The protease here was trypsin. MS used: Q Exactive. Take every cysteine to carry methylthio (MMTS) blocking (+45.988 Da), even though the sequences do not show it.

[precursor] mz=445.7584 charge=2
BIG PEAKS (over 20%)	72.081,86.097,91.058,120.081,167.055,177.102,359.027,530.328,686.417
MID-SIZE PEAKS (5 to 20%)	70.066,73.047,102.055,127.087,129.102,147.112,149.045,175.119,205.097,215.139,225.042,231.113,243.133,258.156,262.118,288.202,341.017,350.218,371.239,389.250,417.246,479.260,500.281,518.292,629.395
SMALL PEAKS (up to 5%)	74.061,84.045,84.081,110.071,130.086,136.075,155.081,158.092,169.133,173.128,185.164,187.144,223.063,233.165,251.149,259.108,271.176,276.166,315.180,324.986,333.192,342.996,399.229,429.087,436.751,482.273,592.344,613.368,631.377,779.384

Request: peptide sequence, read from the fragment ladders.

Precursor m/z 445.7584 at 2+ works out to 889.502 Da neutral mass.

The y series is read from the C-terminus and starts from water plus a proton (19.018):
y1 175.119: +156.101 = R
y2 288.202: +113.083 = L/I
y3 417.246: +129.044 = E
y4 530.328: +113.082 = L/I
y5 629.395: +99.067 = V
y6 686.417: +57.022 = G
Subtracting the last y ion from MH+: 204.09 = possibly F + G (order not shown)

From the N-terminus, the b series, with one proton (1.007) as its origin:
b2 205.097: +204.090 = possibly F + G (order not shown)
b3 262.118: +57.021 = G

Partial sequence: [gap 204.090]GVLELR. Leu and Ile weigh the same, so both are written L.

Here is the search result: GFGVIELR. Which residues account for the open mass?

GF weighs 204.090, for the gap of 204.090.
Calculated mass 889.502 Da; observed 889.502 Da.

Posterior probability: 0.99
Fragment assignments: Imm-V = 72.081, Imm-E-H2O = 84.045, Imm-L/I = 86.097, Imm-E = 102.055, Imm-F = 120.081, y1-NH3 = 158.092, y1 = 175.119, a2 = 177.102, b2 = 205.097, internal IE-CO = 215.139, internal IE = 243.133, b3 = 262.118, y2-NH3 = 271.176, y2 = 288.202, y3 = 417.246, precursor-H2O^2 = 436.751, y4 = 530.328, y5 = 629.395, y6 = 686.417